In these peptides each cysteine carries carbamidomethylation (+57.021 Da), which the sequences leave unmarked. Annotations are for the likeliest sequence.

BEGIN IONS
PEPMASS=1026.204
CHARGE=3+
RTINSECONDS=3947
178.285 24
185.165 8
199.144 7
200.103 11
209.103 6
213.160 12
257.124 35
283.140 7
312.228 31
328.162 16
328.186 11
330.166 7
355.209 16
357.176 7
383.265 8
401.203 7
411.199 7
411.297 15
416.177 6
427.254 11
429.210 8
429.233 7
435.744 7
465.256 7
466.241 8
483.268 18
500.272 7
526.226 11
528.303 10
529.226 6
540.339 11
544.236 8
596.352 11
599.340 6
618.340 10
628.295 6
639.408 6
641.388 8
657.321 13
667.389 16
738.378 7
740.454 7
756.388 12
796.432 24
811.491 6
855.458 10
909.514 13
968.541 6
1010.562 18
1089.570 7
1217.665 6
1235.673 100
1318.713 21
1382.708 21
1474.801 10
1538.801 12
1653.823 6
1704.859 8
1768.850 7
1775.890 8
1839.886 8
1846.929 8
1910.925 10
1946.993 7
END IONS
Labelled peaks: [(1235.673, "y11"), (257.124, "b3"), (312.228, "IVV internal"), (796.432, "y7"), (1382.708, "y12"), (1318.713, "y12-CH4SO"), (1010.562, "y9"), (483.268, "y4"), (328.162, "b4"), (355.209, "y3"), (667.389, "y6"), (411.297, "VVLV internal"), (909.514, "y8"), (657.321, "b7"), (213.160, "IV internal"), (1538.801, "b16"), (756.388, "b8"), (596.352, "y5"), (526.226, "b6-H2O"), (328.186, "DIV internal"), (200.103, "AQ internal"), (427.254, "DIVV internal"), (618.340, "y11 2+"), (1474.801, "y14-CH4SO"), (1910.925, "y18"), (855.458, "b9"), (429.210, "b5"), (1775.890, "y17-CH4SO"), (383.265, "LVVA internal"), (185.165, "IV-CO internal"), (466.241, "y4-NH3"), (1846.929, "y18-CH4SO"), (544.236, "b6"), (1839.886, "y17"), (1704.859, "y16-CH4SO"), (465.256, "y4-H2O"), (429.233, "TDIV internal"), (401.203, "ATDI internal"), (199.144, "VV internal"), (411.199, "b5-H2O"), (738.378, "b8-H2O"), (330.166, "TDI internal"), (1768.850, "y16"), (357.176, "VAAD internal"), (416.177, "QATD internal"), (968.541, "b10"), (1217.665, "y11-H2O"), (1653.823, "y15"), (209.103, "HA internal")]
Assignment: GAQATDIVVLVVAADDGVM[+15.9949]PQTIEAIQHAK
Assignment confidence: near certain
Other candidates: none in contention
Mods: oxidation on M19; Molecular formula: C133H222N36O45S; Calculated mass: 3075.5911 Da; Matched intensity: 84%; Source protein: Translation initiation factor IF-2 (infB, P0A706); Protein's organism: Escherichia coli; Stretches of unproven order: G1-Q3, G17-V18, P20-Q21, H28-K30

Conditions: Sample species: Escherichia coli. Anti-FLAG pulldown with TEV elution; sulfo-SDA crosslinking (50-1000 µM) with UV stimulation at 365 nm; LysC/trypsin digestion; Superdex peptide SEC fractionation; nanoLC on 50 cm EASY-Spray C18; Orbitrap Fusion Lumos DDA with HCD; xiSEARCH. Experimental condition: run type: fraction series; strain: K12; material: affinity pull-down eluate from cell lysate; genotype: SPA-tagged nusG; treatment: anti-FLAG pull-down, bait NusG; extract: sulfo-SDA crosslinked tryptic peptides, peptide size exclusion fraction; fraction: SEC fraction 07. Cleaved with trypsin. What were the spectra measured on? Orbitrap Fusion Lumos.